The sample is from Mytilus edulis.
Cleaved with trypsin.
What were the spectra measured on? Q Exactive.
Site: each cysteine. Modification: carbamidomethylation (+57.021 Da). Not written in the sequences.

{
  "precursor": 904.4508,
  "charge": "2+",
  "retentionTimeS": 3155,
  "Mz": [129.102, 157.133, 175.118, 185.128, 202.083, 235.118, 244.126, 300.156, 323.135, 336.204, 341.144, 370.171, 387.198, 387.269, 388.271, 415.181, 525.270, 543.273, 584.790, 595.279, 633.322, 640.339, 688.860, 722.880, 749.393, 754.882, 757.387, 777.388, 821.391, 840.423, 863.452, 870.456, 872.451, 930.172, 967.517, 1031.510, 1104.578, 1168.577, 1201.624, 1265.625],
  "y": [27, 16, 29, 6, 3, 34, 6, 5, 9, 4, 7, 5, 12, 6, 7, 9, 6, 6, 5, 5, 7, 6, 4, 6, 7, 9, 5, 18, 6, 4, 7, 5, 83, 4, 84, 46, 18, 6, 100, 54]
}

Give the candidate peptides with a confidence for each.
1) ALDDKPHPISM[+15.9949]SLPDR, secure

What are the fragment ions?
175.118 y1+ +R | 387.198 y3+ +PD | 821.391 y7+ | 1031.510 y9+ +PI | 1168.577 y10+ +H | 584.790 y10++ | 1265.625 y11+ +P | 633.322 y11++ | 754.882 y13++ +DK | 185.128 b2+ +AL | 300.156 b3+ +D | 415.181 b4+ +D | 543.273 b5+ +K | 640.339 b6+ +P | 777.388 b7+ +H | 370.171 y3-NH3+ | 757.387 y7-CH4SO+ | 967.517 y9-CH4SO+ | 1104.578 y10-CH4SO+ | 1201.624 y11-CH4SO+ | 688.860 y12-NH3++ | 722.880 y13-CH4SO++ | 525.270 b5-H2O+ | 157.133 a2+ | 749.393 a7+ | 872.451 p-CH4SO++

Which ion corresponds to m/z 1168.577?
The ion at m/z 1168.577 is y10+, corresponding to the last 10 residues (HPISMSLPDR), charge 1+.

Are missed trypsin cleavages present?
Missed cleavages: none.

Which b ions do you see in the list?
b2, b3, b4, b5, b6 and b7.